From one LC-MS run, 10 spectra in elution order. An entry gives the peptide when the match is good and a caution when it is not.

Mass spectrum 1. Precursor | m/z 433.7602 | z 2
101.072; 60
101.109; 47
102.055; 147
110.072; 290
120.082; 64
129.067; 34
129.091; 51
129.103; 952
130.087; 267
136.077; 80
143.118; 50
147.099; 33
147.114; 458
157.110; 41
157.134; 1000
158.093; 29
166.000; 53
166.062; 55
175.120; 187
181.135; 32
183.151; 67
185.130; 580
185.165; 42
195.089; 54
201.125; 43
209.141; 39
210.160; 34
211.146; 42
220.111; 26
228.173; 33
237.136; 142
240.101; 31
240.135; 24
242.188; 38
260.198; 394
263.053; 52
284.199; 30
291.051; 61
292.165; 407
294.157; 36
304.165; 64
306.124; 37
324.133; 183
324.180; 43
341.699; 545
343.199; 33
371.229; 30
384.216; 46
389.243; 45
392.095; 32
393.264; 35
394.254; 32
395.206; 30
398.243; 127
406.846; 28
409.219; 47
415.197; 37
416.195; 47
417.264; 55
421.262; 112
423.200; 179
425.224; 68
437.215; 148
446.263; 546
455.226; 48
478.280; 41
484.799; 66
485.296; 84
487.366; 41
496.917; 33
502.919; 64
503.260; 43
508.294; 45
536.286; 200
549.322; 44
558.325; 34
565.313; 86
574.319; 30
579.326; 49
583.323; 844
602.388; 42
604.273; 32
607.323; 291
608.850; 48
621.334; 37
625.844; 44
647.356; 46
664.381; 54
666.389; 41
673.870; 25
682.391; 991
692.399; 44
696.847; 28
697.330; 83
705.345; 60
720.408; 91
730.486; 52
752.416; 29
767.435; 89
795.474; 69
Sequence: AIVHGELK
Estimated probability: 0.99
Modified residues: none
Monoisotopic mass: 865.5022 Da
Intensity explained: 75%
Neutral mass: 865.506 Da
Stretches of unproven order: none
Annotation: 147.114: y1 +K; 260.198: y2 +L; 389.243: y3 +E; 446.263: y4 +G; 583.323: y5 +H; 292.165: y5 2+; 682.391: y6 +V; 341.699: y6 2+; 795.474: y7 +I; 398.243: y7 2+; 185.130: b2 +AI; 284.199: b3 +V; 421.262: b4 +H; 478.280: b5 +G; 607.323: b6 +E; 304.165: b6 2+; 720.408: b7 +L; 129.103: y1-H2O; 130.087: y1-NH3; 242.188: y2-H2O; 371.229: y3-H2O; 565.313: y5-H2O; 664.381: y6-H2O; 157.134: a2; 393.264: a4; 579.326: a6; 195.089: internal HG; 209.141: internal VH-CO; 237.136: internal VH; 294.157: internal VHG; 306.124: internal HGE-H2O; 324.133: internal HGE; 423.200: internal VHGE; 437.215: internal HGEL; 101.109: imm. K; 102.055: imm. E; 110.072: imm. H

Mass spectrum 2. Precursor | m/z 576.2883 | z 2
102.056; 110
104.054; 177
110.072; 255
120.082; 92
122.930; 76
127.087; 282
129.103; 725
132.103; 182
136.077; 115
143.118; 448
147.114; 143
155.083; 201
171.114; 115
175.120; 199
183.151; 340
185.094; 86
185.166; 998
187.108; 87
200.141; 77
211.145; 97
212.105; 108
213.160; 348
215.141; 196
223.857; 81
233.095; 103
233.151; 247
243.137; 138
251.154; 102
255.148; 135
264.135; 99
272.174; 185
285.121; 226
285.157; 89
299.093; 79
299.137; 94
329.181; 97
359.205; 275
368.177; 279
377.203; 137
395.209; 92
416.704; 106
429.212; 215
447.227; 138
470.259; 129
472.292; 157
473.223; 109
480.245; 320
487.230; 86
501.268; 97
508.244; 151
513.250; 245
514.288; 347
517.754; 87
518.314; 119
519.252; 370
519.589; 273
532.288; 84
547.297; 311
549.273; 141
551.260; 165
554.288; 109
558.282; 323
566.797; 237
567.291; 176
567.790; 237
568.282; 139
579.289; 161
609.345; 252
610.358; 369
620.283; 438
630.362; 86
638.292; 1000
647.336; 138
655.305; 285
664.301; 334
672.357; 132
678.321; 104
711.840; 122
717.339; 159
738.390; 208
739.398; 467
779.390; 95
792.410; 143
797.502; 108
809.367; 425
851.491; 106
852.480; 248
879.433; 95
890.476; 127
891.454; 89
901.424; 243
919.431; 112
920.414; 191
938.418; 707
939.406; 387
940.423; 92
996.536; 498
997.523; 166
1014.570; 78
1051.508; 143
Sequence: VLETEAMTEK as its M+1 isotope
Estimated probability: 0.90
Modified residues: none
Monoisotopic mass: 1149.5587 Da
Intensity explained: 21%
Neutral mass: 1150.562 Da (M+1 peak)
Stretches of unproven order: T4-E5, T8-E9
Annotation: 147.114: y1 +K; 377.203: y3 +TE; 508.244: y4 +M; 579.289: y5 +A; 809.367: y7 +TE; 938.418: y8 +E; 1051.508: y9 +L; 213.160: b2 +VL; 129.103: y1-H2O; 920.414: y8-H2O; 554.288: b5-H2O; 185.166: a2; 102.056: imm. E; 104.054: imm. M

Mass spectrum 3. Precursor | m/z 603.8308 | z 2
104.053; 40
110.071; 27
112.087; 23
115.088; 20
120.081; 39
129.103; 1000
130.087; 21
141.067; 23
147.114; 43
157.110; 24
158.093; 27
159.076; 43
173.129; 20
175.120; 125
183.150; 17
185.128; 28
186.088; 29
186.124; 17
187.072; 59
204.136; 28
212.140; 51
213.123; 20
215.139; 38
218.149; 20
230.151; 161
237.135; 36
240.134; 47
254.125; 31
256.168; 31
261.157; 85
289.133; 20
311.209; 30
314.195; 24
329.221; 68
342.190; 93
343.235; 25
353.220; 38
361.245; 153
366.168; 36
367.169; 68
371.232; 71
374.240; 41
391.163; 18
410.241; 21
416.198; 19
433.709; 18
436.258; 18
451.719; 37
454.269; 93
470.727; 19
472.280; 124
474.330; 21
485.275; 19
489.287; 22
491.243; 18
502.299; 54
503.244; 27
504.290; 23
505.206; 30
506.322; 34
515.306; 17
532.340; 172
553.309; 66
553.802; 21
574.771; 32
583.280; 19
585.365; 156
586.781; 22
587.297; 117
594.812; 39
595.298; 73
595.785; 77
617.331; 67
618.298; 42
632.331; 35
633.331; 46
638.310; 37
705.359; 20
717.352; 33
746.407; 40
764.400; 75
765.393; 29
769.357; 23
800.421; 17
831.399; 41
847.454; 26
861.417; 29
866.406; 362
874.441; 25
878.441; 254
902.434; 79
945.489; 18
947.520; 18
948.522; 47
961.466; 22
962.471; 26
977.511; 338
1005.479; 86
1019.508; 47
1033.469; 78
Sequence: TKVNFDQIGGK
Estimated probability: 0.99
Modified residues: none
Monoisotopic mass: 1205.6404 Da
Intensity explained: 42%
Neutral mass: 1205.647 Da
Stretches of unproven order: none
Annotation: 147.114: y1 +K; 204.136: y2 +G; 261.157: y3 +G; 374.240: y4 +I; 502.299: y5 +Q; 617.331: y6 +D; 764.400: y7 +F; 878.441: y8 +N; 977.511: y9 +V; 553.309: y10 2+ +K; 230.151: b2 +TK; 329.221: b3 +V; 705.359: b6 +NFD; 129.103: y1-H2O; 130.087: y1-NH3; 186.124: y2-H2O; 485.275: y5-NH3; 861.417: y8-NH3; 212.140: b2-H2O; 213.123: b2-NH3; 311.209: b3-H2O; 391.163: internal FDQ; 489.287: internal KVNF; 505.206: internal NFDQ; 120.081: imm. F

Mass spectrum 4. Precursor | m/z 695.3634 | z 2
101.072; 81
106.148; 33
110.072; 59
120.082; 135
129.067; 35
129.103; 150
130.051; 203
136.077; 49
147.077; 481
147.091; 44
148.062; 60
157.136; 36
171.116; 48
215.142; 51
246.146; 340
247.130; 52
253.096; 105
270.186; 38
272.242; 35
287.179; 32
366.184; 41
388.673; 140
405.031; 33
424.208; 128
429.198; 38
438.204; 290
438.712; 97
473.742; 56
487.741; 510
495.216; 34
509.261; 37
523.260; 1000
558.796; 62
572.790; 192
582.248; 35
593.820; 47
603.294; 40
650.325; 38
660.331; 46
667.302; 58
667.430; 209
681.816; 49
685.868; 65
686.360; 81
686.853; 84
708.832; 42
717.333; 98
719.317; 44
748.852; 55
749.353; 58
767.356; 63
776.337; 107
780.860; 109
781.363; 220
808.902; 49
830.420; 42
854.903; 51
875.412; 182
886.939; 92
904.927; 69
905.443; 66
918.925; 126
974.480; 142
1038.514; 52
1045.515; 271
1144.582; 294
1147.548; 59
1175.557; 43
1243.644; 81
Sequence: DHLESHGVVAVVQ
Estimated probability: 0.98
Modified residues: none
Monoisotopic mass: 1388.7048 Da
Intensity explained: 62%
Neutral mass: 1388.712 Da
Stretches of unproven order: D1-H2
Annotation: 147.077: y1 +Q; 246.146: y2 +V; 253.096: b2 +DH; 366.184: b3 +L; 495.216: b4 +E; 582.248: b5 +S; 719.317: b6 +H; 776.337: b7 +G; 388.673: b7 2+; 875.412: b8 +V; 438.204: b8 2+; 974.480: b9 +V; 487.741: b9 2+; 1045.515: b10 +A; 523.260: b10 2+; 1144.582: b11 +V; 572.790: b11 2+; 1243.644: b12 +V; 129.067: y1-H2O; 130.051: y1-NH3; 429.198: b8-H2O 2+; 686.360: p-H2O 2+; 686.853: p-NH3 2+; 171.116: internal VA; 101.072: imm. Q; 110.072: imm. H

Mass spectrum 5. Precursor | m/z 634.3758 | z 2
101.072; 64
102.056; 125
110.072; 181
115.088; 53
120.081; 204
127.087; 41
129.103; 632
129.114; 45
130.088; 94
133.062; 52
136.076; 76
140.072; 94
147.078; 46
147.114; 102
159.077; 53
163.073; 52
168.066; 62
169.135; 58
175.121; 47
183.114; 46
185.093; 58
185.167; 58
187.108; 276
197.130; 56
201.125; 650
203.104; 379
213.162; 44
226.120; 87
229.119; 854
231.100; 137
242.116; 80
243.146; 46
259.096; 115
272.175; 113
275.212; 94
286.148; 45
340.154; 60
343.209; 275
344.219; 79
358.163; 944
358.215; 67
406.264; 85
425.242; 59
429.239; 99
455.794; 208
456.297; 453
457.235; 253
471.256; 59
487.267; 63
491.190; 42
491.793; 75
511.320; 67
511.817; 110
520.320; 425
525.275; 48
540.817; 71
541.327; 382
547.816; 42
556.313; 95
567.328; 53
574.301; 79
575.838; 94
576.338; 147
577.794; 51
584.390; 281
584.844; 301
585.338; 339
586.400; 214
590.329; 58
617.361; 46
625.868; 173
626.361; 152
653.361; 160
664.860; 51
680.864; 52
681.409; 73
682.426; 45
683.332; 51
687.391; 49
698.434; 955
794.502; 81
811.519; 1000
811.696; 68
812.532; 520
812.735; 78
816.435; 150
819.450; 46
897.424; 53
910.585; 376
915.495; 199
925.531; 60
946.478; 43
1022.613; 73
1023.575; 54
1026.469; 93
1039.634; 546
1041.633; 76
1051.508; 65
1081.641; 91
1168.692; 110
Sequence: VEEVLNKIRPA
Estimated probability: 0.99
Modified residues: none
Monoisotopic mass: 1266.7296 Da
Intensity explained: 60%
Neutral mass: 1266.737 Da
Stretches of unproven order: P10-A11
Annotation: 187.108: y2 +PA; 343.209: y3 +R; 456.297: y4 +I; 584.390: y5 +K; 698.434: y6 +N; 811.519: y7 +L; 406.264: y7 2+; 910.585: y8 +V; 455.794: y8 2+; 1039.634: y9 +E; 520.320: y9 2+; 1168.692: y10 +E; 584.844: y10 2+; 229.119: b2 +VE; 358.163: b3 +E; 457.235: b4 +V; 925.531: b8; 1081.641: b9 +R; 541.327: b9 2+; 681.409: y6-NH3; 794.502: y7-NH3; 1022.613: y9-NH3; 511.320: y9-H2O 2+; 575.838: y10-H2O 2+; 576.338: y10-NH3 2+; 340.154: b3-H2O; 201.125: a2; 429.239: a4; 625.868: p-NH3 2+; 185.167: internal VL-CO; 213.162: internal VL; 231.100: internal EE-CO; 243.146: internal NK; 259.096: internal EE; 102.056: imm. E; 129.114: imm. R

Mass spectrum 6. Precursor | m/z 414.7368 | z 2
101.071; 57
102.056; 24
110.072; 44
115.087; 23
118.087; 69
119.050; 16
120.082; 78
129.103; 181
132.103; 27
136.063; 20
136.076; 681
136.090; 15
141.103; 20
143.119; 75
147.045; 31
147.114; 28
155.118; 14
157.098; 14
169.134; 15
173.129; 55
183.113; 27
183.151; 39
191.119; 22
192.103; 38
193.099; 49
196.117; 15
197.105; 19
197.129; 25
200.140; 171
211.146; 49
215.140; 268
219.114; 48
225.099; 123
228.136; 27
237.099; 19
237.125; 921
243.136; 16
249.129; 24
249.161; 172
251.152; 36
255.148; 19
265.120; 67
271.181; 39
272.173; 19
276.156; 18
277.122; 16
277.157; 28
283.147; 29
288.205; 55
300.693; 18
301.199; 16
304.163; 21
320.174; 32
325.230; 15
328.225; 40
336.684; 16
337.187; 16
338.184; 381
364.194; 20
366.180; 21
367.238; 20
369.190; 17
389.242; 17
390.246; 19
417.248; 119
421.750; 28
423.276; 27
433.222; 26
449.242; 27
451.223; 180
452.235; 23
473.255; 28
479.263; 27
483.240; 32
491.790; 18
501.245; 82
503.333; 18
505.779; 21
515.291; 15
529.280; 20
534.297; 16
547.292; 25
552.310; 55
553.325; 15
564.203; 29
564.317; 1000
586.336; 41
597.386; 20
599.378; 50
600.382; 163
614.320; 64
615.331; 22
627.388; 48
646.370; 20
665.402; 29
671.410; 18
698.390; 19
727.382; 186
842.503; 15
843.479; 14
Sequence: YLSHLPV
Estimated probability: 0.60
Competing matches: another sequence or form 0.40
Neutral mass: 827.459 Da
Annotation: 118.087: y1 +V; 215.140: y2 +P; 328.225: y3 +L; 552.310: y5 +SH; 665.402: y6 +L; 277.157: b2 +YL; 364.194: b3 +S; 501.245: b4 +H; 614.320: b5 +L; 197.129: y2-H2O; 534.297: y5-H2O; 483.240: b4-H2O; 249.161: a2; 473.255: a4; 586.336: a5; 320.174: internal LSH-H2O; 338.184: internal LSH; 110.072: imm. H; 136.076: imm. Y

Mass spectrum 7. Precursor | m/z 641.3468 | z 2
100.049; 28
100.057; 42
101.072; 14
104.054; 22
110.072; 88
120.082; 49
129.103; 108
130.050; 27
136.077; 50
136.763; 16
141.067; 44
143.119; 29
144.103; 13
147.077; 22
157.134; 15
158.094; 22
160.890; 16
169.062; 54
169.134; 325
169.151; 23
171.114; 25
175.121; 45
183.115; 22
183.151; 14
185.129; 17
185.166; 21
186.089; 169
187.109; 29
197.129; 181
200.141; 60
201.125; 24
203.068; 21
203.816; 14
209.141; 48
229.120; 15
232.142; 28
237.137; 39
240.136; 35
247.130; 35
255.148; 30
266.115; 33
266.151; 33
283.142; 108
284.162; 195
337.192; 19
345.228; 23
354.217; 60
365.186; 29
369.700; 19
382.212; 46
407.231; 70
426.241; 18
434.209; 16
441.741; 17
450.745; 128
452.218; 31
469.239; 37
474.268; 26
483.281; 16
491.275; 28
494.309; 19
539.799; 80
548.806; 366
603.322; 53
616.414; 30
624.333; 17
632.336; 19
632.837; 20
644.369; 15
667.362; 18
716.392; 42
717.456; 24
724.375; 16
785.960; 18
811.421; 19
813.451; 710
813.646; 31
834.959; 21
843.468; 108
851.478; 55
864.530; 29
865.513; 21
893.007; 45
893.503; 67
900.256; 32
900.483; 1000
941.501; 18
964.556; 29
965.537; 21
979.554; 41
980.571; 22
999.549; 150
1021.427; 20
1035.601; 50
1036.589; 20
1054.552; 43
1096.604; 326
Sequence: ANPVSPIEEIGR
Estimated probability: 0.99
Modified residues: none
Monoisotopic mass: 1280.6725 Da
Intensity explained: 71%
Neutral mass: 1280.679 Da
Stretches of unproven order: A1-N2
Annotation: 175.121: y1 +R; 232.142: y2 +G; 345.228: y3 +I; 474.268: y4 +E; 603.322: y5 +E; 716.392: y6 +I; 813.451: y7 +P; 407.231: y7 2+; 900.483: y8 +S; 450.745: y8 2+; 999.549: y9 +V; 1096.604: y10 +P; 548.806: y10 2+; 186.089: b2 +AN; 283.142: b3 +P; 382.212: b4 +V; 469.239: b5 +S; 441.741: y8-H2O 2+; 491.275: y9-H2O 2+; 539.799: y10-H2O 2+; 169.062: b2-NH3; 266.115: b3-NH3; 365.186: b4-NH3; 452.218: b5-NH3; 158.094: a2; 255.148: a3; 354.217: a4; 632.336: p-H2O 2+; 632.837: p-NH3 2+; 143.119: internal IG-CO; 169.134: internal PV-CO; 171.114: internal IG; 187.109: internal VS; 197.129: internal PV; 266.151: internal PVS-H2O; 284.162: internal PVS

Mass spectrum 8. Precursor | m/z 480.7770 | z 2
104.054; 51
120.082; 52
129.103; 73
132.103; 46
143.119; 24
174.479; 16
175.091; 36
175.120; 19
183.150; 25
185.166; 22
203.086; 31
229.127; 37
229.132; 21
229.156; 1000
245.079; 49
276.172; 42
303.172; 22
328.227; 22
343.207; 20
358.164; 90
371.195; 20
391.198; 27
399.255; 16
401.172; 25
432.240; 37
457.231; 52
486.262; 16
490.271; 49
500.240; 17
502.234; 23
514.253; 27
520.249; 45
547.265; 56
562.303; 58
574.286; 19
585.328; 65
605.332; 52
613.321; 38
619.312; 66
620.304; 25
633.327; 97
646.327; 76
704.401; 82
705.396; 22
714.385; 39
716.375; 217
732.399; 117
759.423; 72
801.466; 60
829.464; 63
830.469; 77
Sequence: FKDEIVPL
Estimated probability: 0.99
Modified residues: none
Monoisotopic mass: 959.5328 Da
Intensity explained: 57%
Neutral mass: 959.539 Da
Stretches of unproven order: F1-K2
Annotation: 132.103: y1 +L; 229.156: y2 +P; 328.227: y3 +V; 276.172: b2 +FK; 391.198: b3 +D; 520.249: b4 +E; 633.327: b5 +I; 732.399: b6 +V; 829.464: b7 +P; 502.234: b4-H2O; 714.385: b6-H2O; 605.332: a5; 704.401: a6; 245.079: internal DE; 358.164: internal DEI; 457.231: internal DEIV; 486.262: internal KDEI; 120.082: imm. F

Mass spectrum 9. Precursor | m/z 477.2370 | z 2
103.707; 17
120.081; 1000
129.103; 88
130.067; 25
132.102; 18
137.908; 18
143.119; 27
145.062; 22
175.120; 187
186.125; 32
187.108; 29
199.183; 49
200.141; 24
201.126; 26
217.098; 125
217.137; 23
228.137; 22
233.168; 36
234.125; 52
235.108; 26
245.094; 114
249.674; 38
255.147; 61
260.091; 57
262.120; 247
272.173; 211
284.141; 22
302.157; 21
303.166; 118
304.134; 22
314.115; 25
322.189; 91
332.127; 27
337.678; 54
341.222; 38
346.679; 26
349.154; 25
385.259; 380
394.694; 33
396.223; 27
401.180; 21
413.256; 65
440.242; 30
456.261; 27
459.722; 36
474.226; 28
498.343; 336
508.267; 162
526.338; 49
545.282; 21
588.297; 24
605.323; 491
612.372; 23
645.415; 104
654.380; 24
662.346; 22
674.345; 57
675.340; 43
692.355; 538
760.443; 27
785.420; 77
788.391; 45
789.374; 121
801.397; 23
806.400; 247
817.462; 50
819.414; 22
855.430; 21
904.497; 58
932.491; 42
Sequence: FNSPWFR
Estimated probability: 0.99
Modified residues: none
Monoisotopic mass: 952.4555 Da
Intensity explained: 58%
Neutral mass: 952.459 Da
Stretches of unproven order: none
Annotation: 175.120: y1 +R; 322.189: y2 +F; 508.267: y3 +W; 605.323: y4 +P; 303.166: y4 2+; 692.355: y5 +S; 346.679: y5 2+; 806.400: y6 +N; 262.120: b2 +FN; 349.154: b3 +S; 588.297: y4-NH3; 674.345: y5-H2O; 337.678: y5-H2O 2+; 788.391: y6-H2O; 789.374: y6-NH3; 394.694: y6-H2O 2+; 245.094: b2-NH3; 332.127: b3-NH3; 234.125: a2; 284.141: internal PW; 120.081: imm. F

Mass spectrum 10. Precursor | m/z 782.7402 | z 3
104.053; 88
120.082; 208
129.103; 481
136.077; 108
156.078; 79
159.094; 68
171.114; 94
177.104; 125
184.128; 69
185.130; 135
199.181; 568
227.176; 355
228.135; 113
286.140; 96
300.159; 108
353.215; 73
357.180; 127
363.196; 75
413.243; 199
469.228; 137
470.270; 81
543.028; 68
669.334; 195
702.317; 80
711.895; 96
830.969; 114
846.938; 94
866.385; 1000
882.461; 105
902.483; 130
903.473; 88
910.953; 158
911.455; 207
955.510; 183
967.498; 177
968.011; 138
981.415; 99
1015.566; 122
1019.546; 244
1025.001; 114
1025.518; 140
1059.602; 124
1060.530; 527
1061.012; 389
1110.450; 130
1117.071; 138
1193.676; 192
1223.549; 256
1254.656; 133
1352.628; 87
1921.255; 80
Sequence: ILADLGAEVLKIEDPGAGDYMR
Estimated probability: 0.90
Modified residues: none
Monoisotopic mass: 2345.1937 Da
Intensity explained: 55%
Neutral mass: 2345.199 Da
Stretches of unproven order: G6-A7, E8-K11, P15-D19, Y20-R22
Annotation: 469.228: y3 +YMR; 866.385: y8; 981.415: y9 +D; 1110.450: y10 +E; 1223.549: y11 +I; 846.938: y15 2+; 910.953: y17 2+ +GA; 967.498: y18 2+ +L; 1025.001: y19 2+ +D; 1060.530: y20 2+ +A; 1117.071: y21 2+ +L; 227.176: b2 +IL; 413.243: b4 +AD; 199.181: a2; 171.114: internal LG; 185.130: internal LA; 286.140: internal DLG; 300.159: internal LAD; 357.180: internal ADLG; 104.053: imm. M; 136.077: imm. Y; 911.455: y17 2+ iso1

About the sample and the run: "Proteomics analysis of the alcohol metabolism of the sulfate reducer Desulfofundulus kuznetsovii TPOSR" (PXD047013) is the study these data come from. Sample source (organism): Desulfofundulus sp. TPOSR. Experimental condition: strain: TPOSR (DSM 110707); genome: GCF_011393055.1; material: cells; treatment: methanol (20 mM) as electron donor; time: mid-exponential phase. The digest was prepared with trypsin. Note that the data were acquired on Orbitrap Exploris 480 with HCD fragmentation.